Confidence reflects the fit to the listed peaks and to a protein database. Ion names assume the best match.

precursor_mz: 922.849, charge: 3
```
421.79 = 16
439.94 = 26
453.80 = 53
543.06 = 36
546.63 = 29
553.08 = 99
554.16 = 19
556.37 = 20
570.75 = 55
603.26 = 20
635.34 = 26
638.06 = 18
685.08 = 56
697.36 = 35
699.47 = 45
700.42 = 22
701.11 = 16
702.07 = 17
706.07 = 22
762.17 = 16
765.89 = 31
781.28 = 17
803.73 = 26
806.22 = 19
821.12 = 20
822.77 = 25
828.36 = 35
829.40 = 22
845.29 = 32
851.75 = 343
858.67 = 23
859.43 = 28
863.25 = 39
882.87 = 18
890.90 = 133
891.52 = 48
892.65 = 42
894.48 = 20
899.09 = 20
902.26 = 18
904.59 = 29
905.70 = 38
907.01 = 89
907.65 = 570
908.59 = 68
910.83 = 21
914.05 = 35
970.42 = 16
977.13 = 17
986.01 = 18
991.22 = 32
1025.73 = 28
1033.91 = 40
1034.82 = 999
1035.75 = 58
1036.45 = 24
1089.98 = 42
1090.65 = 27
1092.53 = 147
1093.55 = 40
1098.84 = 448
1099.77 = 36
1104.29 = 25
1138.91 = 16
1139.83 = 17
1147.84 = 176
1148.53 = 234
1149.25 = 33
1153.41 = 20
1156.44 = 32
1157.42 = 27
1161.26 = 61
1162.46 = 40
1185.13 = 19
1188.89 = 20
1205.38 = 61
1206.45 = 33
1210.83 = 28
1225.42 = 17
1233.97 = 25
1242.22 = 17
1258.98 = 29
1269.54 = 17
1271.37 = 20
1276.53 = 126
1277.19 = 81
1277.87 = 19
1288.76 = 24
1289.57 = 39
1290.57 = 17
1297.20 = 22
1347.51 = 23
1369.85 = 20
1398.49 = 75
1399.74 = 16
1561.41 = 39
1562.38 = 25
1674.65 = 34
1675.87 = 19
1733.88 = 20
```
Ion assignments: 697.36 y6, 907.65 y8 +PI, 1092.53 y10 +GK, 899.09 y16^2+, 1034.82 y19^2+ +PSS, 1098.84 y20^2+ +K, 1148.53 y21^2+ +V, 1276.53 y24^2+ +SGL, 851.75 y24^3+, 699.47 b7, 1156.44 b12, 635.34 b13^2+ +I, 1161.26 b22^2+, 1210.83 b23^2+ +V, 890.90 y16-NH3^2+, 553.08 b6-H2O, 554.16 b6-H2O M+1, 700.42 b7 M+1, 908.59 y8 M+1, 1093.55 y10 M+1, 1157.42 b12 M+1
Candidate peptides:
1) TISGLVKPSSGEIEYLGKPIHNVATR	very high, 99%
Elemental formula: C123H204N34O38
Theoretical neutral mass: 2765.5076 Da
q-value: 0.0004
Neutral mass: 2765.525 Da
Residues whose order the peaks leave open: T1-I2, S3-L5, P8-S10, G11-E12, E14-L16, G17-K18, P19-I20, H21-N22, A24-R26

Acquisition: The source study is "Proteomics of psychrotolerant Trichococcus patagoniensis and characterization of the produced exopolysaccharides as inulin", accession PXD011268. This one is from Trichococcus patagoniensis. The sample: strain: DSM 18806T; material: cells; treatment: growth at 30 °C; extract: French press lysate, in-gel tryptic digest; fraction: gel slice c. For digestion, trypsin was used. Instrument: LTQ Orbitrap (fragmentation by CID). MS2 resolution: low (0.5 m/z tolerance).